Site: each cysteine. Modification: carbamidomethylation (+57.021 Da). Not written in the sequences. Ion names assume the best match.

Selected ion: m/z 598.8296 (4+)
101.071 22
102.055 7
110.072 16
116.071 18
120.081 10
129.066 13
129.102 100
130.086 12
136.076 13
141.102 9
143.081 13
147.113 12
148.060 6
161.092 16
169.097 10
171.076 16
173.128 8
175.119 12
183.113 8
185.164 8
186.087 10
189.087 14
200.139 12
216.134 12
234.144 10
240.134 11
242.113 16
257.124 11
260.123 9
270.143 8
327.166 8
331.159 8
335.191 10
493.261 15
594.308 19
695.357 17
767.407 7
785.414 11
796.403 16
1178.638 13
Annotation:
147.113	y1
234.144	y2
335.191	y3
493.261	y5
594.308	y6
695.357	y7
796.403	y8
189.087	b2
260.123	b3
331.159	b4
785.414	b9
129.102	y1-H2O
130.086	y1-NH3
216.134	y2-H2O
171.076	b2-H2O
242.113	b3-H2O
270.143	b6-NH3²⁺
767.407	b9-H2O
161.092	a2
141.102	int(PA-CO)
143.081	int(AA)
169.097	int(PA)
200.139	int(AK)
240.134	int(PAA)
327.166	int(PAAS)
Match: STAAKPAASITSKPATLTTTSATSK (almost certain)
PTMs: none | Elemental formula: C101H178N28O38 | Order not shown by the fragments: S1-T2, K5-S9, I10-L17, S21-A22

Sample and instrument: Sample organism: Homo sapiens. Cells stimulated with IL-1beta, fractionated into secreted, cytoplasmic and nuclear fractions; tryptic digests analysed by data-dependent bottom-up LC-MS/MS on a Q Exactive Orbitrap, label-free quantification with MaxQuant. Sample conditions: strain: HUVEC (primary human umbilical vein endothelial cells); material: endothelial cells; treatment: interleukin 1-beta; extract: nuclear protein fraction; method: label-free DDA, Q Exactive. Fragmented using HCD.